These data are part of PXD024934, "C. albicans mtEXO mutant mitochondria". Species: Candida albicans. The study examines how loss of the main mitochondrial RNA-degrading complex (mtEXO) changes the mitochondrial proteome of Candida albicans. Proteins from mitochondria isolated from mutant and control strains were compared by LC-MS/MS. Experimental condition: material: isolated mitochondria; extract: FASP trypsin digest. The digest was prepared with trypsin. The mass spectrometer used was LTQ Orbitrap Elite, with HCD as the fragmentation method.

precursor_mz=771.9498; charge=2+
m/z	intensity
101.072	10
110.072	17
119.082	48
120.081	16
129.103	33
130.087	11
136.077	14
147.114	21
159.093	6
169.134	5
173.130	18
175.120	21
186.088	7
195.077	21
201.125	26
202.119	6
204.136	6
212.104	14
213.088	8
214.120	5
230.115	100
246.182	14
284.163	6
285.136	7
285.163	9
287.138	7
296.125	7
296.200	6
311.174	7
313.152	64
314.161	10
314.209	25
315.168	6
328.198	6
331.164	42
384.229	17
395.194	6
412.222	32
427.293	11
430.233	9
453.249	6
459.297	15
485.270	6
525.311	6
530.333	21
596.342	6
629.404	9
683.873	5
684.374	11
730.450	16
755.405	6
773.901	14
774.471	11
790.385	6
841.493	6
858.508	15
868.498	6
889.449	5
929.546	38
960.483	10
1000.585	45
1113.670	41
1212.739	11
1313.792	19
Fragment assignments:
ion	m/z
immonium Q	101.072
y_1-H2O	129.103
y_1-NH3	130.087
y_1	147.114
internal TV-CO	173.130
internal AN	186.088
internal TV	201.125
a_2	202.119
b_2-H2O	212.104
b_2-NH3	213.088
internal NV	214.120
b_2	230.115
y_2	246.182
internal TVL-H2O	296.200
b_3-H2O	313.152
internal TVL	314.209
b_3	331.164
internal LAAQ	384.229
b_4-H2O	412.222
b_4	430.233
y_4	459.297
b_5-H2O	525.311
y_5	530.333
b_6-H2O	596.342
y_6	629.404
y_7	730.450
y_8	858.508
y_9	929.546
y_10	1000.585
y_11	1113.670
y_12	1212.739
y_13	1313.792
Proposed sequence: TQTVLAAQTVANVVK
Est. probability: 0.99
Next best: n/a
PTMs: none
Calculated mass: 1541.8777 Da
Error: +4.8 ppm
Matched intensity: 68%
Bond coverage: 12 of 14
Protein: T-complex protein 1 subunit alpha (TCP1, Q59QB7)
Observed mass: 1541.885 Da
Order taken from the database: T1-Q2, N12-V13